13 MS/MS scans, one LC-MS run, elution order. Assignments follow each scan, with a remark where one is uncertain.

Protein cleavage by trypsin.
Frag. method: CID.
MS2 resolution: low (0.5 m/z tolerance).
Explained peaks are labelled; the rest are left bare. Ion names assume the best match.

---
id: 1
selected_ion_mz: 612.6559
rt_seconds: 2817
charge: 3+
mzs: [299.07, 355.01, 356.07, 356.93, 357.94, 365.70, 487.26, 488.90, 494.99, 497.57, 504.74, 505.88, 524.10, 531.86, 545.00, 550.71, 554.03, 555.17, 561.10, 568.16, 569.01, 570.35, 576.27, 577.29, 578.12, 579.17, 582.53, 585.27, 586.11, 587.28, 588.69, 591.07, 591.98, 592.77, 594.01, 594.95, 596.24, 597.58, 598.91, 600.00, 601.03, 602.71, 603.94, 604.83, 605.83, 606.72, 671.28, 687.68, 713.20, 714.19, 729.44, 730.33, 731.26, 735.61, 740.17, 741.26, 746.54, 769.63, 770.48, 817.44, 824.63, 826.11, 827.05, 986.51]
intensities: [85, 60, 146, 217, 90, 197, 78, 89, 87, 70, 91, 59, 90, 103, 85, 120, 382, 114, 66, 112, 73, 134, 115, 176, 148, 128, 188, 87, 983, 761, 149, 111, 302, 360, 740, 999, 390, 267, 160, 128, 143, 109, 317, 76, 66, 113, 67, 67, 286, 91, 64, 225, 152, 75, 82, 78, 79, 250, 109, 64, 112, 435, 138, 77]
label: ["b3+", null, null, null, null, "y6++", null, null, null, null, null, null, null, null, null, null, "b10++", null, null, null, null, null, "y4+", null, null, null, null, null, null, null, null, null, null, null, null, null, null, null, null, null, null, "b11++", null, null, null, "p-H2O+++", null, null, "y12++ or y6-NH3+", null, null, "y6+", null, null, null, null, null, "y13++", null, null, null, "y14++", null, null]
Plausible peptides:
1. (cam)-GALIHNVSKEPGGWWK: long shot

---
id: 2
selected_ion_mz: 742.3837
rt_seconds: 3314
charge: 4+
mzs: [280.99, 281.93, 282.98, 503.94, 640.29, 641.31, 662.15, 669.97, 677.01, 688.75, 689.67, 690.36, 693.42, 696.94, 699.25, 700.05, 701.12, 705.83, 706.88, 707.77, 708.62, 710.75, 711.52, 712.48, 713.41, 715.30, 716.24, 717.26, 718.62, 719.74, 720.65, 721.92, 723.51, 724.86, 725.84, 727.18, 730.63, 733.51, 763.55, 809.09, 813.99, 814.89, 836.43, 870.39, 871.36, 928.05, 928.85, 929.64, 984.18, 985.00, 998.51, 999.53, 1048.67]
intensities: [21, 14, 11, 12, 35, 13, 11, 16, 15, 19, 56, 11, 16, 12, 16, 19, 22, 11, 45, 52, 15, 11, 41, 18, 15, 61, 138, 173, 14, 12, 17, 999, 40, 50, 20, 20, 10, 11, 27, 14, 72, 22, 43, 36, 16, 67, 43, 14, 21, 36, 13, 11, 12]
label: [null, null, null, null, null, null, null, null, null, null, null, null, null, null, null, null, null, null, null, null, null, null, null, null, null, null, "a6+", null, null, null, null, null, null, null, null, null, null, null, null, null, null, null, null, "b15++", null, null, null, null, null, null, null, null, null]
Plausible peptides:
1. SC(cam)VLKRPRNEALAEDDLLSQYSSVSK selected as M+1: toss-up

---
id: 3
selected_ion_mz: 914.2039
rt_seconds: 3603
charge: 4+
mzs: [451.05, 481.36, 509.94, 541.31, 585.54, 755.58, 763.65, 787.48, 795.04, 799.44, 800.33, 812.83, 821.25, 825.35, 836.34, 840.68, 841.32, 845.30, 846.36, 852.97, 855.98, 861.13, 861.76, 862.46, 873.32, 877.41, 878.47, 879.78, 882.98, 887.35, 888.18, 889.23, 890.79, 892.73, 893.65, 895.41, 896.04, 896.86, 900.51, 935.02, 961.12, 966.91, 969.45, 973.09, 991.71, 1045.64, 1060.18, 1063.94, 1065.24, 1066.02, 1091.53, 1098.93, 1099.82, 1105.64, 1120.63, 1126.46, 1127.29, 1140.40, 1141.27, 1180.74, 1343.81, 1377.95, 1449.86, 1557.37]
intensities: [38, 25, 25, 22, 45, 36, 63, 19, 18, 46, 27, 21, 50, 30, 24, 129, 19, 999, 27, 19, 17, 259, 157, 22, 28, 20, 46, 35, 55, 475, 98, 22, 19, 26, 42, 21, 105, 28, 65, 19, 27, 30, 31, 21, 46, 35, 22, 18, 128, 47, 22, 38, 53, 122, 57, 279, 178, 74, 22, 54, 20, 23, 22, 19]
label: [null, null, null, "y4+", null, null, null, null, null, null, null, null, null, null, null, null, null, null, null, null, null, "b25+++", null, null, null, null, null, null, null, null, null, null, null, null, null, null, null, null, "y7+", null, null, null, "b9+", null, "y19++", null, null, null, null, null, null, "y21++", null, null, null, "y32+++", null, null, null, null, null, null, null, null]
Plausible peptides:
1. YLPSPAKPDPNLYNTLDLN(deam)GGKGGPGDEDDPLRR selected as M+1: toss-up

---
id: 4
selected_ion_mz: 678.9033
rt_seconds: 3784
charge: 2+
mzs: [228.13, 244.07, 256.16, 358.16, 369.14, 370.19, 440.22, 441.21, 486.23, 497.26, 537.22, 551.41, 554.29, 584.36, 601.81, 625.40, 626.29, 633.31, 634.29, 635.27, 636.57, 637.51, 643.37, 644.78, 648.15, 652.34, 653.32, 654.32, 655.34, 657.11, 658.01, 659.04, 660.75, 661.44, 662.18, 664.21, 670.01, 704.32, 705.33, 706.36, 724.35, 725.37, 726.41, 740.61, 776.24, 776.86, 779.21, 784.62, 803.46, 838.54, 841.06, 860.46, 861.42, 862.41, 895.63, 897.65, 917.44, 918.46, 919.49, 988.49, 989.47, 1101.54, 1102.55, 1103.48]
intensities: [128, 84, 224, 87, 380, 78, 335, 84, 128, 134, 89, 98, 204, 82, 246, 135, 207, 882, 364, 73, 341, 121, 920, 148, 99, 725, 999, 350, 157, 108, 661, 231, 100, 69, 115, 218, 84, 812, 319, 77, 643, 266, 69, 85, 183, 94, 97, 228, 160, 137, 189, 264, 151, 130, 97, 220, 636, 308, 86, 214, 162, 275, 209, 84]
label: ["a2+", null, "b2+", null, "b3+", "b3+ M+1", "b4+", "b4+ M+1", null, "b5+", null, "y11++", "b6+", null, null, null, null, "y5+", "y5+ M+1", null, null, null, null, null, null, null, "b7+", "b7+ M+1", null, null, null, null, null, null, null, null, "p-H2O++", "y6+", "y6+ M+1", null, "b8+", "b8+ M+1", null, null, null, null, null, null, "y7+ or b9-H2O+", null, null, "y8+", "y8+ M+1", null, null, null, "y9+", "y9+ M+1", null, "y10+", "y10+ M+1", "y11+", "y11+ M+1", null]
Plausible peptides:
1. (cam)-VVLAGGVAPTLFR: likely

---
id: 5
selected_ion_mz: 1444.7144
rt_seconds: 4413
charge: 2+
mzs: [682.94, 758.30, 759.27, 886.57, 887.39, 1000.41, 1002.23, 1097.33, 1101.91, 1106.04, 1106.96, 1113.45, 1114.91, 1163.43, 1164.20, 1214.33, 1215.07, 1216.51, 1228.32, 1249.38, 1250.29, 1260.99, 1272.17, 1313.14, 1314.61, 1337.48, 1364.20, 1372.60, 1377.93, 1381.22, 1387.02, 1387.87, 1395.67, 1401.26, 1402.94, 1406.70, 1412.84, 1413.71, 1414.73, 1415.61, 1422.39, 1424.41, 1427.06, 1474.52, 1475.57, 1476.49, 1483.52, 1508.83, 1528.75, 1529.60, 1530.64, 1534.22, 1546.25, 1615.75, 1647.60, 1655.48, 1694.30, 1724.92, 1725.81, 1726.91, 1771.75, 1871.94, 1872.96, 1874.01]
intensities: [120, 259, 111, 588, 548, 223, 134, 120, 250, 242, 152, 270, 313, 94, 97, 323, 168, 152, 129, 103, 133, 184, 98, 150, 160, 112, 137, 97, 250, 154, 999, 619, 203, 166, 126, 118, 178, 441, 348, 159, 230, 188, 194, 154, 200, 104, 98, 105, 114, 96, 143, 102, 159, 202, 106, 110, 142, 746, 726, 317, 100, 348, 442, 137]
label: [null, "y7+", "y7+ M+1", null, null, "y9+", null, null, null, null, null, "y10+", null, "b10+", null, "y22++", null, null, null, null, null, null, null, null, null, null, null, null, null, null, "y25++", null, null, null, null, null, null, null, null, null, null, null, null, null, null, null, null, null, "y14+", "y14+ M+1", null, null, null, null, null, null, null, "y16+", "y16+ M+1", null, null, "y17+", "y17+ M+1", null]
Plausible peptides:
1. DNC(cam)APESIEFPVSEAQILEARPLSSK selected as M+1: very likely

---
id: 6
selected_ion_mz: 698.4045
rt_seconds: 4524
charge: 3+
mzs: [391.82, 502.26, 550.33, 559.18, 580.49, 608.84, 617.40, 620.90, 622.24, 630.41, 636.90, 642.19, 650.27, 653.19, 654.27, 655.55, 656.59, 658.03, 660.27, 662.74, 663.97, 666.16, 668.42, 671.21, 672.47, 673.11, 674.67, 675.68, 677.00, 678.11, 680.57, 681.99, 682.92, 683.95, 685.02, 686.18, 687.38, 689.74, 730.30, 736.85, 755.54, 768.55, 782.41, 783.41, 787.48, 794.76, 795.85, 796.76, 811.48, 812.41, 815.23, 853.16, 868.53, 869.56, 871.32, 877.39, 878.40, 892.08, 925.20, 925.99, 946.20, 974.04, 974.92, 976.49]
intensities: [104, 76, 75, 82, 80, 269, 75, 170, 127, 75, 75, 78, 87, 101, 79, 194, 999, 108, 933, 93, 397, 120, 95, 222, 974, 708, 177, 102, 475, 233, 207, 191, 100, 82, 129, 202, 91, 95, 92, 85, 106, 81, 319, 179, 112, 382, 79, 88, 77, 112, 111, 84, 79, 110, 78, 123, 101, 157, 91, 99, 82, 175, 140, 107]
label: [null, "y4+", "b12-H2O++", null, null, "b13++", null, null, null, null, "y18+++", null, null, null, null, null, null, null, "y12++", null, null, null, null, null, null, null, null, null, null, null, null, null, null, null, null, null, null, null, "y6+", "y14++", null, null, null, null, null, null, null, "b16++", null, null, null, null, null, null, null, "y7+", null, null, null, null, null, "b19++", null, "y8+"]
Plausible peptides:
1. (cam)-GAPPKIPGGATLVFEVELLK: long shot

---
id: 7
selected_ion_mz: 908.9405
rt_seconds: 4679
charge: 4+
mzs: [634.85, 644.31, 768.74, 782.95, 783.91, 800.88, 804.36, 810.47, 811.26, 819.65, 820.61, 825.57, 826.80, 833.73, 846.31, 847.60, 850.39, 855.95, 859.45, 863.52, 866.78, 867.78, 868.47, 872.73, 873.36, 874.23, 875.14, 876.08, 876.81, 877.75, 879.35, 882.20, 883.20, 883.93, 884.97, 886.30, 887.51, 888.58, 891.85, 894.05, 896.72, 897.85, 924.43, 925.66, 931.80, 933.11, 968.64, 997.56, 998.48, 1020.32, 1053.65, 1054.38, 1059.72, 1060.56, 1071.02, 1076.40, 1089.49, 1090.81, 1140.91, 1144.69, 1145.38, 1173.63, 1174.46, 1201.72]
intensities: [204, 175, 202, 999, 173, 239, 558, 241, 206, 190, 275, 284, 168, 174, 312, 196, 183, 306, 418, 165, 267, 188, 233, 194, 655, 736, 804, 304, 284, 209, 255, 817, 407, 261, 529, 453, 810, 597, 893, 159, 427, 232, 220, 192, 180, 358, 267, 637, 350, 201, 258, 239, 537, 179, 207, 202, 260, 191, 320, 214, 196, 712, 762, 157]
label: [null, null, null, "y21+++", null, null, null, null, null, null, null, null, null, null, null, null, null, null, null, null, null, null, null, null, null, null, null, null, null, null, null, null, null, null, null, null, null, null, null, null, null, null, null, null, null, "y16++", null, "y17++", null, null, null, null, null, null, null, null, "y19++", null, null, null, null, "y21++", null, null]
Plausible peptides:
1. TVC(cam)IYGHLDVQPAALEDGWDSEPFTLVEREGK selected as M+1: very likely

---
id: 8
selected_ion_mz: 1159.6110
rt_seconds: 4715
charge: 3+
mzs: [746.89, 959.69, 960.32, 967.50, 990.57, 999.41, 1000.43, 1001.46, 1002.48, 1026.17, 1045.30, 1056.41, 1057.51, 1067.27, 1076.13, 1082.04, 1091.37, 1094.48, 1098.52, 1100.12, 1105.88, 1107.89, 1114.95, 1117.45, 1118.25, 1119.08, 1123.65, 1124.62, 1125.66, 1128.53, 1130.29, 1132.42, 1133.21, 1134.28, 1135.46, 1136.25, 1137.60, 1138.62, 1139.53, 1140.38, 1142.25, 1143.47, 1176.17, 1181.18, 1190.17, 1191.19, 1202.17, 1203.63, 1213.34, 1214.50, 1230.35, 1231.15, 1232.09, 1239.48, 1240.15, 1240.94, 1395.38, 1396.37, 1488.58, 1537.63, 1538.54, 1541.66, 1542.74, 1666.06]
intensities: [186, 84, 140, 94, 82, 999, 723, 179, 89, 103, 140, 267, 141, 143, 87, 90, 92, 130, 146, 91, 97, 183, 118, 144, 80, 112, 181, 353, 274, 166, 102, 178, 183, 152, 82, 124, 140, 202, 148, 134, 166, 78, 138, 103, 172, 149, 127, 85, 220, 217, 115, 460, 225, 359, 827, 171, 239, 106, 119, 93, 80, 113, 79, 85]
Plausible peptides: none found

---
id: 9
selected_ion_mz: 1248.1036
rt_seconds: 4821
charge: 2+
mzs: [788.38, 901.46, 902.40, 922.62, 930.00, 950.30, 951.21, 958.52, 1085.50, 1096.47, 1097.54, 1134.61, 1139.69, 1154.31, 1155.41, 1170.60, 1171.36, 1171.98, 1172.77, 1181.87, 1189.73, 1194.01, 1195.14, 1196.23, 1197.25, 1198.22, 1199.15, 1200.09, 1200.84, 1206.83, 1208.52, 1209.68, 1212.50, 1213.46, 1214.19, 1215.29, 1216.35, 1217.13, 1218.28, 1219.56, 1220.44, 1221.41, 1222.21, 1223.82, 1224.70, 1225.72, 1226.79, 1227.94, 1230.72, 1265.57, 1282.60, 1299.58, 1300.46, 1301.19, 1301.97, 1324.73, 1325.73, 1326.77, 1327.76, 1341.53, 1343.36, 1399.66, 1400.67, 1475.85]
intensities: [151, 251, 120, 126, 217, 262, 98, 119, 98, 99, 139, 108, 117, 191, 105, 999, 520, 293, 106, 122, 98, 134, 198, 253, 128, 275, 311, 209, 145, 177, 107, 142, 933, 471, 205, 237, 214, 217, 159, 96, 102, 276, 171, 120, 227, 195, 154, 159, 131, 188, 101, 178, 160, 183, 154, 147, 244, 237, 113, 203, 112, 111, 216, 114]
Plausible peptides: no peptide assigned

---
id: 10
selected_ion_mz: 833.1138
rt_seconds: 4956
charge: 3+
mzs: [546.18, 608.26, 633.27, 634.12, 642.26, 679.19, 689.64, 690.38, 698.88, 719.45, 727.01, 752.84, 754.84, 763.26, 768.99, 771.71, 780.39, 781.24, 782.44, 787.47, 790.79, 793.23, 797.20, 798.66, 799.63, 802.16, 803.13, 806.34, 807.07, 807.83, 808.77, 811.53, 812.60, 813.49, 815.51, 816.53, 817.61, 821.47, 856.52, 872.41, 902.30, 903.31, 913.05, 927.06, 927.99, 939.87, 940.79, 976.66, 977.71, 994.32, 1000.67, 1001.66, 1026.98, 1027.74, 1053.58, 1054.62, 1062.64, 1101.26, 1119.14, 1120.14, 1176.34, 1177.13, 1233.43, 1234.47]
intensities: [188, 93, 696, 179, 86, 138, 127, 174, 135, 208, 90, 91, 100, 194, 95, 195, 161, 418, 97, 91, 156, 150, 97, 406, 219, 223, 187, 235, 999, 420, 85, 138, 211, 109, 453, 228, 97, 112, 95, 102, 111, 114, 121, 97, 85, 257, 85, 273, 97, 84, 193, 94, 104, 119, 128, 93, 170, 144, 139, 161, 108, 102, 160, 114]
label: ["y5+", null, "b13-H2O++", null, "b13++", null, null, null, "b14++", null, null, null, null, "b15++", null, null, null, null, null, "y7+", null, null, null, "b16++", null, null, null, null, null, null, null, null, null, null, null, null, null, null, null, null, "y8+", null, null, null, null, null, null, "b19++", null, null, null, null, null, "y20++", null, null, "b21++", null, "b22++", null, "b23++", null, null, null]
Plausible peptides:
1. RASELAVSEVAGLLQADLQN(deam)GLNK: toss-up

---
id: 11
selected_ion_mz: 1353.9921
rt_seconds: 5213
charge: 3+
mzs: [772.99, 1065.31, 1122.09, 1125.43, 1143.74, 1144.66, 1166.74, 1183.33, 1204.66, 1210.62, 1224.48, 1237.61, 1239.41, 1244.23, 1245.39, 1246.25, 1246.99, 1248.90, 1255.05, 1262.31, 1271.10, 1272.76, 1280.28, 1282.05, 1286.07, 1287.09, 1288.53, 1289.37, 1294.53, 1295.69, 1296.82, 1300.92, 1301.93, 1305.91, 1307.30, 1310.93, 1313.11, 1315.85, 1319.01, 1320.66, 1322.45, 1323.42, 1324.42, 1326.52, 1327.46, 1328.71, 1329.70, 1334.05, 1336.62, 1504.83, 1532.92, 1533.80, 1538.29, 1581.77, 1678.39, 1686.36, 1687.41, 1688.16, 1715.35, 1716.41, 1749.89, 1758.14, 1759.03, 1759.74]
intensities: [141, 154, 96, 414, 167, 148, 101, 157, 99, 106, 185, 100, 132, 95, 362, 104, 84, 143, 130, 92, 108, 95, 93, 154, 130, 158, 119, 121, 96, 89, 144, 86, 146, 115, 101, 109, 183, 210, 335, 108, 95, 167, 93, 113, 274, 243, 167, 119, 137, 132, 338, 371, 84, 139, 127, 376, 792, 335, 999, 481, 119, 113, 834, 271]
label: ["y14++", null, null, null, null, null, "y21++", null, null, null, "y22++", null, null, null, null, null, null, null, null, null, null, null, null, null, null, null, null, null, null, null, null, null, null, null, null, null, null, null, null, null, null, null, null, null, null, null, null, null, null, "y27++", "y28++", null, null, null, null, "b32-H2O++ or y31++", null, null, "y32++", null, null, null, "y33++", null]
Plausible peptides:
1. DAENLSGPPIGSFTLIDSEESQ(deam)LLTC(cam)TDVQGLAVSHTR selected as M+1: long shot
2. DAENLSGPPIGSFTLIDSEESQLLTC(cam)TDVQGLAVSHTR selected as M+2: long shot
3. DAENLSGPPIGSFTLIDSEESQLLTC(cam)TDVQ(deam)GLAVSHTR selected as M+1: long shot
4. DAEN(deam)LSGPPIGSFTLIDSEESQLLTC(cam)TDVQGLAVSHTR selected as M+1: long shot
Deamidation and a 13C precursor both add about 1 Da.

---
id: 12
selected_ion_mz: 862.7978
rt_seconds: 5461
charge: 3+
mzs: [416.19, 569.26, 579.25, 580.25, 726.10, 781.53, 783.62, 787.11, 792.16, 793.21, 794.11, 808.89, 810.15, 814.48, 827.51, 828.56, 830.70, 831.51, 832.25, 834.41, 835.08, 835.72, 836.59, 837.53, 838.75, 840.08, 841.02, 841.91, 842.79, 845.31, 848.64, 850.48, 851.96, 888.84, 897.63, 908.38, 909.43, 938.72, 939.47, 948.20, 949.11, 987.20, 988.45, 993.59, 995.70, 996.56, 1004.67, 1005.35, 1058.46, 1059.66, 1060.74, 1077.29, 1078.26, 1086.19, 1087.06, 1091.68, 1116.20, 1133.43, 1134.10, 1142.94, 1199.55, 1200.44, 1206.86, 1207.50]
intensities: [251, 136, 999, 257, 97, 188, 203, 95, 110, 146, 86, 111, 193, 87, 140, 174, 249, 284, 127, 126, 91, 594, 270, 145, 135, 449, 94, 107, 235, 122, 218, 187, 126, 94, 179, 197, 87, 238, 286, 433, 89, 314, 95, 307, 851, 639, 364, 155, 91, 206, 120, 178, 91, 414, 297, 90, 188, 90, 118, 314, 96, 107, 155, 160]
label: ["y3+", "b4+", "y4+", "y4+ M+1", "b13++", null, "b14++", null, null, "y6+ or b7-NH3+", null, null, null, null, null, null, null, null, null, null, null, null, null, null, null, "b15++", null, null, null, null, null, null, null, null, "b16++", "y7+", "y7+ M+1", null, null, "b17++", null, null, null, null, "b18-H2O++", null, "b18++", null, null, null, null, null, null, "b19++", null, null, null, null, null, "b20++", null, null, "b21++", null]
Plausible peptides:
1. (cam)-LRELPSGLLDGLEDLDTLYLQR: likely

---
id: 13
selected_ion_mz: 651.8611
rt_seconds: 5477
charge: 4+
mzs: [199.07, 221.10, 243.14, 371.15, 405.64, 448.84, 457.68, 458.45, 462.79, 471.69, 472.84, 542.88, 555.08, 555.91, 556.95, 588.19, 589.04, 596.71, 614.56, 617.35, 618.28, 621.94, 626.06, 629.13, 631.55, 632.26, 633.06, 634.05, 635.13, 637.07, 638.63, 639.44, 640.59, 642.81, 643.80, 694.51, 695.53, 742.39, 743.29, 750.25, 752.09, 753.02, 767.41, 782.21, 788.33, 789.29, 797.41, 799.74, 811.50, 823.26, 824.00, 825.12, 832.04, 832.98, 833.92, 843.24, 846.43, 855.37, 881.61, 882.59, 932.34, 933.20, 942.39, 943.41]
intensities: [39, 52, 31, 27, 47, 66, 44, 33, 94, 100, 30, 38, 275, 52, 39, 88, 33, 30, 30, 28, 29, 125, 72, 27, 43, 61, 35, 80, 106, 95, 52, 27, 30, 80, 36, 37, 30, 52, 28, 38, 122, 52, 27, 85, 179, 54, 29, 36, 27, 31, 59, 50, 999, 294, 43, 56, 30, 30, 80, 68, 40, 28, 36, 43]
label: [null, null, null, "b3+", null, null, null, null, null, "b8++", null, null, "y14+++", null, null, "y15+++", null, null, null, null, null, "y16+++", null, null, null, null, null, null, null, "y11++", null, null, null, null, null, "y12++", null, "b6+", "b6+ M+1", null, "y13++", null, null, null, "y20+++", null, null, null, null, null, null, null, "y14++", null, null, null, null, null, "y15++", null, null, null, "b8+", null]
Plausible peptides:
1. IEKELETVC(cam)N(deam)DVLALLDKFLIK: likely